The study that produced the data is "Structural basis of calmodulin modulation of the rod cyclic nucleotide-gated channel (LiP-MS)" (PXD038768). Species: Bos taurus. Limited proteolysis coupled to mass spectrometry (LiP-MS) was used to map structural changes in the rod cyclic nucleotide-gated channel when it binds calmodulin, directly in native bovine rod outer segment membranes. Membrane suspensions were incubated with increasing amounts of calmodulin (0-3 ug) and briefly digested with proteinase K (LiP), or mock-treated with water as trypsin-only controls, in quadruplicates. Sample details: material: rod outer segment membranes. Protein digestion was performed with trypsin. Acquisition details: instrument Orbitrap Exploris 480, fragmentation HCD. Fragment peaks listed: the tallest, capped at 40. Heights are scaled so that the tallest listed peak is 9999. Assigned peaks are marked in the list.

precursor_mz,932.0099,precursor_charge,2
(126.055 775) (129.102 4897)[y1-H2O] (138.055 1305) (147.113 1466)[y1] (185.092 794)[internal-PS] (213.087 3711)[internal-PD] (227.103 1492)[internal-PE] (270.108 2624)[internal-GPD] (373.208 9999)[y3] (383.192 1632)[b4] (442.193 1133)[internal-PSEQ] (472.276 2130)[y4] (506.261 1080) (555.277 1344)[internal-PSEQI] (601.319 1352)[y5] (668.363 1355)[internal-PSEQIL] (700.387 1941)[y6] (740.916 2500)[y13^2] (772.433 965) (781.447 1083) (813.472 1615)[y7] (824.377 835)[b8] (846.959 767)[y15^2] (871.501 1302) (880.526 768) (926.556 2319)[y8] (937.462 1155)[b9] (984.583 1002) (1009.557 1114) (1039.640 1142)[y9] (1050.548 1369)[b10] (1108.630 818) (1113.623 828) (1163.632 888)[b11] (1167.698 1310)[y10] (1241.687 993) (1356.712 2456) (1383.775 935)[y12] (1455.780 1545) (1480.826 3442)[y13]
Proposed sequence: LGPDPSEQILLVEVPEK
Conf.: near certain, 99%
Mods: none | Formula: C84H139N19O28 | Precursor error: +0.8 ppm | Explained intensity: 77% | Precursor neutral mass: 1862.005 Da | Specificity: one end was not made by the enzyme